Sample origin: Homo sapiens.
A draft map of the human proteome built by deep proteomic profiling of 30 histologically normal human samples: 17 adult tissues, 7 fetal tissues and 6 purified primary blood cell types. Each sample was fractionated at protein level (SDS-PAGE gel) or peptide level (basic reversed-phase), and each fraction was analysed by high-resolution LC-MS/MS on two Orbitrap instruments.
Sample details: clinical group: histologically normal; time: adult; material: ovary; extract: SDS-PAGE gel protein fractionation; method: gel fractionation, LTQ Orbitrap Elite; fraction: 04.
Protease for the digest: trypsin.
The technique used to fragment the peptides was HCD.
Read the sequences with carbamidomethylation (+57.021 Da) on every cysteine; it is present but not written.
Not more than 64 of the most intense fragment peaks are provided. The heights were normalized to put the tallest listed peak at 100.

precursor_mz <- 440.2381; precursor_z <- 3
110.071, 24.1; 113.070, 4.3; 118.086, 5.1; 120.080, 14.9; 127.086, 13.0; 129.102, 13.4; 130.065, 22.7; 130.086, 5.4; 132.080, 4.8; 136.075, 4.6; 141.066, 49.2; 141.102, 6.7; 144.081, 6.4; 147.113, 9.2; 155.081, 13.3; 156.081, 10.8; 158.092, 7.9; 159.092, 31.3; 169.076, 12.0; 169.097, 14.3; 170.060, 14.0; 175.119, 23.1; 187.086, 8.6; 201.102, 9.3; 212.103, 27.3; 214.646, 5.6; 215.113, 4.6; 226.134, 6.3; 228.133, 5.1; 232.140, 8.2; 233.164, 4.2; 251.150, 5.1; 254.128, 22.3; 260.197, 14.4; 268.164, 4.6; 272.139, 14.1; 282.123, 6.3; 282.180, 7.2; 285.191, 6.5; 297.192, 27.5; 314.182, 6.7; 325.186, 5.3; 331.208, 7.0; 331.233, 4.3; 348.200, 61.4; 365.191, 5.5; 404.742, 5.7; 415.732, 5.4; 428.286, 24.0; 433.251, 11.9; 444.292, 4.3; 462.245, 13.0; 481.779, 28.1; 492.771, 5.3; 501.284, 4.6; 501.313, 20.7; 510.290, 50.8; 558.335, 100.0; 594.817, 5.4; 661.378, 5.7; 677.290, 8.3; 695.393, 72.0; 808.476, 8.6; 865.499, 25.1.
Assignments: 175.119 (y_1 +R), 232.140 (y_2 +G), 331.208 (y_3 +V), 444.292 (y_4 +I), 501.313 (y_5 +G), 558.335 (y_6 +G), 695.393 (y_7 +H), 348.200 (y_7++), 808.476 (y_8 +L), 404.742 (y_8++), 865.499 (y_9 +G), 433.251 (y_9++), 481.779 (y_10++ +P), 510.290 (y_11++ +G), 158.092 (y_1-NH3), 215.113 (y_2-NH3), 314.182 (y_3-NH3), 594.817 (y_12-NH3++), 282.123 (b_2-H2O), 272.139 (a_2), 127.086 (GP-CO internal), 155.081 (GP internal), 212.103 (GPG internal), 228.133 (GGI internal), 251.150 (LH internal), 268.164 (PGL internal), 325.186 (GPGL internal), 365.191 (GLHG internal), 462.245 (PGLHG internal), 110.071 (Imm-H), 159.092 (Imm-W)
Sequence: (ac)-AWGPGLHGGIVGR
Probability: 99%
Modified residues: acetylation on the N-terminus
Theoretical neutral mass: 1317.6942 Da
Error: -1.3 ppm
Cleavages seen: 11 of 12
Protein: Filamin-B (FLNB, O75369)
Residues: 554-566
Order not fixed by the main ion series: A1-W2